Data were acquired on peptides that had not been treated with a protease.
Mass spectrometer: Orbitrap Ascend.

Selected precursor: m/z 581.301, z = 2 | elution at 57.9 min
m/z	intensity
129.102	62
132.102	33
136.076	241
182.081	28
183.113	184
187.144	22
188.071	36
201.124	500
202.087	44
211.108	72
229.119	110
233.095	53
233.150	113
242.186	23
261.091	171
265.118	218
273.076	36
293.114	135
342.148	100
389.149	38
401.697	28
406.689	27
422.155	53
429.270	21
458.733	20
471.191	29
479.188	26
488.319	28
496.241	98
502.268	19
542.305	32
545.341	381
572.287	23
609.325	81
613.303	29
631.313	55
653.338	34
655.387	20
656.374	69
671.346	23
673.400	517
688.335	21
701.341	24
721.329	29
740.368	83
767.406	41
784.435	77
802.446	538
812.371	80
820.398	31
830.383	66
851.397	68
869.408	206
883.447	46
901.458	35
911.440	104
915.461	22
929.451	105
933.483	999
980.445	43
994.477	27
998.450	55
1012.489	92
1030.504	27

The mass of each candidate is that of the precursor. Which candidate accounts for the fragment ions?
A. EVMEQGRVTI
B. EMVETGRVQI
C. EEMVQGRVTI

Final answer: A, EVMEQGRVTI.

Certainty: confident
Labelled peaks:
y8	933.483
y7	802.446
y6	673.400
a2	201.124
y5	545.341
internal-ME	261.091
y2	233.150
b2	229.119
b8	929.451
b8-H2O	911.440
b3-H2O	342.148
b9-H2O	1012.489
b7-H2O	812.371
y7-H2O	784.435
b2-H2O	211.108
y6-NH3	656.374
b7	830.383
internal-ME-CO	233.095
internal-MEQ	389.149
a8	901.458
y1	132.102
b4-H2O	471.191
y4	488.319
b7-H2O^2	406.689
b9	1030.504
y8-NH3^2	458.733
y6-H2O	655.387
Apparently also in the isolation window: YEEMLKEGY, charge 2, m/z 581.26; its peaks: y1 182.081, b2 293.114, b3 422.155, y4 496.241, y5 609.325, y6 740.368, y7 869.408, b8 980.445, y8 998.450